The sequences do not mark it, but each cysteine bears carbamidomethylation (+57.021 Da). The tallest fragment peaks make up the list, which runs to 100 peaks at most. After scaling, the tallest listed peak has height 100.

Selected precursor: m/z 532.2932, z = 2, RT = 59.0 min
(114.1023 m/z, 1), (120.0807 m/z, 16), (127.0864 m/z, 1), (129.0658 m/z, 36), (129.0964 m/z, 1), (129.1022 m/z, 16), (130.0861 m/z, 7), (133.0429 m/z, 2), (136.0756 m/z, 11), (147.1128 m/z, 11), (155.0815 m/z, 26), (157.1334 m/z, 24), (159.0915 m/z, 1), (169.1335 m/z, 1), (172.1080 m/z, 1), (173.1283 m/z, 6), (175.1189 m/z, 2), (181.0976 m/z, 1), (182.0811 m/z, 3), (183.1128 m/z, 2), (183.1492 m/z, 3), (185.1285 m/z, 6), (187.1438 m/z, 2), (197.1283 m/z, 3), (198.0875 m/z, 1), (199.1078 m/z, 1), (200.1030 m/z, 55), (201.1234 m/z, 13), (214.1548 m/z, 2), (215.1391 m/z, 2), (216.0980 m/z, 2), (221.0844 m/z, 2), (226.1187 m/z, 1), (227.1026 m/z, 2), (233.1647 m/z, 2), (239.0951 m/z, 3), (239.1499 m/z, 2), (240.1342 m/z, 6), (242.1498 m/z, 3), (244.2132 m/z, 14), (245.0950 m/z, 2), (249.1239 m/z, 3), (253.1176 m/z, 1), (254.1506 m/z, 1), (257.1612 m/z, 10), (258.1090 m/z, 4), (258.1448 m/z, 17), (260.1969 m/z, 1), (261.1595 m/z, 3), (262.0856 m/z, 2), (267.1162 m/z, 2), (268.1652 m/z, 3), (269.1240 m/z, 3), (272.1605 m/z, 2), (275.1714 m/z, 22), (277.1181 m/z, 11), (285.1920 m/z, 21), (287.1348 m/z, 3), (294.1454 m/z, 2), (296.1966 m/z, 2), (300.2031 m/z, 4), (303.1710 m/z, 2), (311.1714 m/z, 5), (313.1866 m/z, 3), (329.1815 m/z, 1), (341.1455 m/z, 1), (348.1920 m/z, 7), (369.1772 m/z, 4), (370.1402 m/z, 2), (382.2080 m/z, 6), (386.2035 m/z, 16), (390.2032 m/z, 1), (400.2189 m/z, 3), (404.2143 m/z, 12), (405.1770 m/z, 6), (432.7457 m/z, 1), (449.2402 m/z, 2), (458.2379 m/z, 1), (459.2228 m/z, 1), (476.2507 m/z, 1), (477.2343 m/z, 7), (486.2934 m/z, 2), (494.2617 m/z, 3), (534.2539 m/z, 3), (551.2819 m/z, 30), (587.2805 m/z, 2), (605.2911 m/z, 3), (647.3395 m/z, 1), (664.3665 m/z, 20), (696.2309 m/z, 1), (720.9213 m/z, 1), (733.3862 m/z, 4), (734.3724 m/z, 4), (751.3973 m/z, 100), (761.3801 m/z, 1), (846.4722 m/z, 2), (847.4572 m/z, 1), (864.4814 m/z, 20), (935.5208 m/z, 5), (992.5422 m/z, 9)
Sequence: AGAISLFEQK
Confidence: 99%
Modified residues: none
Elemental formula: C48H78N12O15
Intensity explained: 78%
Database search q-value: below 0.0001
From protein: 4Fe-4S ferredoxin-type domain-containing protein (EHI_154450, B1N5A6)
Fragment annotation: {"F immonium": 120.0807, "b2+": 129.0658, "y1-H2O+": 129.1022, "y1-NH3+": 130.0861, "y1+": 147.1128, "internal-AI-CO": 157.1334, "a3+": 172.1080, "internal-IS-CO": 173.1283, "internal-IS-H2O": 183.1128, "internal-AI": 185.1285, "b3+": 200.1030, "internal-IS": 201.1234, "internal-LF-CO": 233.1647, "internal-GAI": 242.1498, "internal-FE-CO": 249.1239, "internal-AIS-H2O": 254.1506, "y2-H2O+": 257.1612, "internal-EQ": 258.1090, "y2-NH3+": 258.1448, "internal-LF": 261.1595, "internal-AIS": 272.1605, "y2+": 275.1714, "internal-FE": 277.1181, "a4+": 285.1920, "b4+": 313.1866, "internal-GAIS": 329.1815, "internal-SLF": 348.1920, "b5-H2O+": 382.2080, "y3-H2O+": 386.2035, "internal-LFE": 390.2032, "b5+": 400.2189, "y3+": 404.2143, "internal-FEQ": 405.1770, "y7++": 432.7457, "internal-SLFE": 477.2343, "y4-NH3+": 534.2539, "y4+": 551.2819, "y5-NH3+": 647.3395, "y5+": 664.3665, "y6-H2O+": 733.3862, "y6-NH3+": 734.3724, "y6+": 751.3973, "y7-H2O+": 846.4722, "y7-NH3+": 847.4572, "y7+": 864.4814, "y8+": 935.5208, "y9+": 992.5422}

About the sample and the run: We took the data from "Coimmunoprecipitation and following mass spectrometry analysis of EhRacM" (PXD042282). Derived from Entamoeba histolytica HM-1:IMSS. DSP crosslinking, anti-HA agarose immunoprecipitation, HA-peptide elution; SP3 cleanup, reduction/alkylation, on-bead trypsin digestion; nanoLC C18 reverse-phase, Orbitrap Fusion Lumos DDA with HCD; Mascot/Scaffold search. Recorded for this sample: strain: HM-1:IMSS; material: trophozoites; genotype: empty vector (pEhEx-HA mock); treatment: DSP crosslinking; medium: BIS medium; extract: anti-HA co-immunoprecipitation eluate. The sample was digested using trypsin. The spectra were recorded on Orbitrap Fusion Lumos.